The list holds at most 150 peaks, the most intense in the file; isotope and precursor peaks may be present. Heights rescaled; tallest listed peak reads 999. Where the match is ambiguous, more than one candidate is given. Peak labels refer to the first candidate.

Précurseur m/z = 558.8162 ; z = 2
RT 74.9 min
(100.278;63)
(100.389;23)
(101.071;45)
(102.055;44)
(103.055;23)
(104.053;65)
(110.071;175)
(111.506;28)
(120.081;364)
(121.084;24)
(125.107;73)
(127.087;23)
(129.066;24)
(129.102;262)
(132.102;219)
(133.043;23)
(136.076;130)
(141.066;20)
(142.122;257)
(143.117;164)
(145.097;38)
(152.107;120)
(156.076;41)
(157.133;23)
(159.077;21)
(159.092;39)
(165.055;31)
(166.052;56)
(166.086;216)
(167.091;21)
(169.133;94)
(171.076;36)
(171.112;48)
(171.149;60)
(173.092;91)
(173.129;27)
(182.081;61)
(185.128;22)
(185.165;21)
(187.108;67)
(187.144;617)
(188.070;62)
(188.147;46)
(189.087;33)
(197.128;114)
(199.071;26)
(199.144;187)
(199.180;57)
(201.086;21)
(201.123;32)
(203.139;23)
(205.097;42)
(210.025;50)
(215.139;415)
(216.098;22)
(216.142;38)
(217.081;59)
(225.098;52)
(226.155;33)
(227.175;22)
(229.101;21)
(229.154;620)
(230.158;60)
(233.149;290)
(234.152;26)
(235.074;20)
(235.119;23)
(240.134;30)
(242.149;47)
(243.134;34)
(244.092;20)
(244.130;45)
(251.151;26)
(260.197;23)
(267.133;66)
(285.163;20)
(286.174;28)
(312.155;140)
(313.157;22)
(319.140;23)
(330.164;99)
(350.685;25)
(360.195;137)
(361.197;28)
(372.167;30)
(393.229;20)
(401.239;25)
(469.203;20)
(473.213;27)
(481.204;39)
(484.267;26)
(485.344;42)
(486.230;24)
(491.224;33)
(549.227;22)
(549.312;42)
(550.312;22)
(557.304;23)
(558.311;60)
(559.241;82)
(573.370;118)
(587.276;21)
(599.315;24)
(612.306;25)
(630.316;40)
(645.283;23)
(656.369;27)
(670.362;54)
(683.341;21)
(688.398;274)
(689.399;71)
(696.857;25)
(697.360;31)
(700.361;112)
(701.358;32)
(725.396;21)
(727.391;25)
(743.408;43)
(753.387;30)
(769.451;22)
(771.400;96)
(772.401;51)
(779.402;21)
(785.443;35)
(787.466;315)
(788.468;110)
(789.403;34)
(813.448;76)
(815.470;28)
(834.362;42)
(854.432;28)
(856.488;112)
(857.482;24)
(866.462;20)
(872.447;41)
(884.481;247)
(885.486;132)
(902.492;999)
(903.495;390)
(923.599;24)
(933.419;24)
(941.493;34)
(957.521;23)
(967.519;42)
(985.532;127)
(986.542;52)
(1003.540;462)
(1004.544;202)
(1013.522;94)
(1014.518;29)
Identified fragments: y1 +L = 132.102, y2 +T = 233.149, y5 +RIA = 573.370, y6 +D = 688.398, y7 +V = 787.466, y8 +D = 902.492, y9 +T = 1003.540, b2 +LT = 215.139, b3 +D = 330.164, b6 +VDR = 700.361, b6²⁺ = 350.685, b7 +I = 813.448, b8 +A = 884.481, b9 +T = 985.532, y3-H2O = 286.174, y7-H2O = 769.451, b2-H2O = 197.128, b3-H2O = 312.155, b6-NH3 = 683.341, b9-H2O = 967.519, b9-H2O²⁺ = 484.267, a2 = 187.144, a8 = 856.488, AT-CO internal = 145.097, IA-CO internal = 157.133, AT internal = 173.092, IA internal = 185.128, TD-CO internal = 189.087, TD-H2O internal = 199.071, TD internal = 217.081, DVDR internal = 486.230, a2+i = 188.147, b2+i = 216.142, y2+i = 234.152, b3-H2O+i = 313.157, y6+i = 689.399, y7+i = 788.468, b8+i = 885.486, y8+i = 903.495, b9+i = 986.542, y9+i = 1004.544
Putative peptide: LTDVDRIATL [secure, 99%]
Mods: none
Elemental formula: C48H85N13O17
Calculated mass: 1115.6186 Da
Share of listed intensity explained: 50%
Bond coverage: 9 of 9
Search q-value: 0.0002
Precursor neutral mass: 1115.618 Da
Order not shown by the fragments: none

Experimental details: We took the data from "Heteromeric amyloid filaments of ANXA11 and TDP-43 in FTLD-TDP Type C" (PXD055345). The sample originates from Homo sapiens. Sample conditions: material: prefrontal cortex, sarkosyl-insoluble filament extract; clinical group: FTLD-TDP type C; extract: sarkosyl-insoluble, chymotrypsin digest; fraction: 2. The digestion used chymotrypsin. Fragmentation: HCD; instrument: Q Exactive Plus.